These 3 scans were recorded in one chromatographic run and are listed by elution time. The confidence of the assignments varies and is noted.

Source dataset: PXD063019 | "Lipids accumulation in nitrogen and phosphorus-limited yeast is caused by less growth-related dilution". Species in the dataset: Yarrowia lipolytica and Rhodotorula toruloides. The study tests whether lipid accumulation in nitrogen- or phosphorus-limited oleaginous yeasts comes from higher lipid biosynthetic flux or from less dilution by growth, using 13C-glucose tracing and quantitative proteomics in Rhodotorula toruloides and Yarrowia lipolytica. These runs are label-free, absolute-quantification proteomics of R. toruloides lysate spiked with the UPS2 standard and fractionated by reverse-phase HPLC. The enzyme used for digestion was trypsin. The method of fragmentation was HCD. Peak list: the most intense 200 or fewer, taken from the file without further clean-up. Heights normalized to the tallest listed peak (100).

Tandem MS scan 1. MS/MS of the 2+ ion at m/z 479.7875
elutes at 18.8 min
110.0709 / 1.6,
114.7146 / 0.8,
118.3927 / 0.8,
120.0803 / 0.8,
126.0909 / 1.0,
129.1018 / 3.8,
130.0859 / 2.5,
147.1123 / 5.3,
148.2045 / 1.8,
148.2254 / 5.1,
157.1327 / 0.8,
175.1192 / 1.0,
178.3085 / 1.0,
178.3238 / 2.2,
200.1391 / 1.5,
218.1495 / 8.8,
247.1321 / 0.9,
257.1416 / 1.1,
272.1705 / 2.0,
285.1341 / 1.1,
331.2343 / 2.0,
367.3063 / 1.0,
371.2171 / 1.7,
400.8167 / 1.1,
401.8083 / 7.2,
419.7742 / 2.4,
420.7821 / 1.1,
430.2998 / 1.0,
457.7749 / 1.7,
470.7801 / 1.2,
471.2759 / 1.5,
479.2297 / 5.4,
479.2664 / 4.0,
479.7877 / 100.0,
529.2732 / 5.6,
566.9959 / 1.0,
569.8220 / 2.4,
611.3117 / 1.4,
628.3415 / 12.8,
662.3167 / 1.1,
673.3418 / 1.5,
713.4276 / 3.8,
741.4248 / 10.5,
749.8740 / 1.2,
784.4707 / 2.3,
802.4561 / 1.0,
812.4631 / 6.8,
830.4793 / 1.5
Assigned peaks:
m/z 147.1123: y1
m/z 218.1495: y2
m/z 331.2343: y3
m/z 430.2998: y4
m/z 529.2732: b5
m/z 628.3415: b6
m/z 741.4248: b7
m/z 371.2171: b7^2
m/z 812.4631: b8
m/z 129.1018: y1-H2O
m/z 130.0859: y1-NH3
m/z 200.1391: y2-H2O
m/z 611.3117: b6-NH3
m/z 713.4276: a7
m/z 784.4707: a8
m/z 470.7801: prec-H2O^2
m/z 471.2759: prec-NH3^2
m/z 479.7877: prec^2
Sequence: RTAAEVIAK - probable
Order not shown by the fragments: R1-E5

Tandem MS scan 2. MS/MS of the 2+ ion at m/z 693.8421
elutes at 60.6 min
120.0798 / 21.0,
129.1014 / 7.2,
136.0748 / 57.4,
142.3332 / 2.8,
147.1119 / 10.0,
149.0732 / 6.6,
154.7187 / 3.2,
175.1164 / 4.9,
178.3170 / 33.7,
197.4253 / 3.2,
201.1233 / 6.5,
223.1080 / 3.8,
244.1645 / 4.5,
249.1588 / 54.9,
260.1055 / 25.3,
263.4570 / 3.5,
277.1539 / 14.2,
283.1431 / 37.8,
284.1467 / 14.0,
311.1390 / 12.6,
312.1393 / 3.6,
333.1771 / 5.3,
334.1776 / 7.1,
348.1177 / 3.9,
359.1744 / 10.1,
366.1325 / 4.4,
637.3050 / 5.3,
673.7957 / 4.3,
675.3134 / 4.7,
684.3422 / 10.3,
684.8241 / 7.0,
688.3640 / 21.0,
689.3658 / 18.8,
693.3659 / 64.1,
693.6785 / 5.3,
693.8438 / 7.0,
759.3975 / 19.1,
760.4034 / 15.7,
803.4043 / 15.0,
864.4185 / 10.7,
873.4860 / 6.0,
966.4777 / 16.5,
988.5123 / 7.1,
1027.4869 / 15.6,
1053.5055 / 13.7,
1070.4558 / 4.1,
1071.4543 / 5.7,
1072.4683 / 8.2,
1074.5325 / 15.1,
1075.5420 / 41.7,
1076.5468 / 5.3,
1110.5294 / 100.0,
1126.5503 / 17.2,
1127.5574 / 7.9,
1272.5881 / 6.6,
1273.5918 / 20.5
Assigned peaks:
m/z 147.1119: y1
m/z 333.1771: y3
m/z 803.4043: y7
m/z 966.4777: y8
m/z 1053.5055: y9
m/z 1110.5294: y10
m/z 1273.5918: y11
m/z 637.3050: y11^2
m/z 277.1539: b2
m/z 334.1776: b3
m/z 129.1014: y1-H2O
m/z 249.1588: a2
m/z 693.8438: prec^2
m/z 136.0748: immonium Y
Sequence: LYGSYDELLADK - secure
Order not shown by the fragments: D6-L9, A10-D11

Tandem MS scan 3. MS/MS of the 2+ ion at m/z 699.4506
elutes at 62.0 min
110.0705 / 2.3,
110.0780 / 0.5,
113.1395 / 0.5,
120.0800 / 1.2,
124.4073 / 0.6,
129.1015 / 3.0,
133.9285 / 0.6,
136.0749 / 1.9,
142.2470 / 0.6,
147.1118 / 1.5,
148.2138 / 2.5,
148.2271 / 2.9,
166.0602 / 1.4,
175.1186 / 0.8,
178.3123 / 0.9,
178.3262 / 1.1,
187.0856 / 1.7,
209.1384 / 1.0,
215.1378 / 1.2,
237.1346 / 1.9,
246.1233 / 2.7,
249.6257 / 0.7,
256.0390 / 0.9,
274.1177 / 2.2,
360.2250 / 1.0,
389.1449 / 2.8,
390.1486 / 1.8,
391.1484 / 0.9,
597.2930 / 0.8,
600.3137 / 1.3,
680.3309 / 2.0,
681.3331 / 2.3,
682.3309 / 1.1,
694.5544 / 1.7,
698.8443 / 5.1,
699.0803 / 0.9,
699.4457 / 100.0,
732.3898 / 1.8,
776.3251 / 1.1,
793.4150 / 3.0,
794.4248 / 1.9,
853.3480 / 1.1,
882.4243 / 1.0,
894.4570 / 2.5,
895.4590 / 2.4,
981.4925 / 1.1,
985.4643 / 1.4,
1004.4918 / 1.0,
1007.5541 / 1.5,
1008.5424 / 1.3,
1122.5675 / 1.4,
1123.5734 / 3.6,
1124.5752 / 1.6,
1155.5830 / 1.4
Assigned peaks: none made
Sequence: unassigned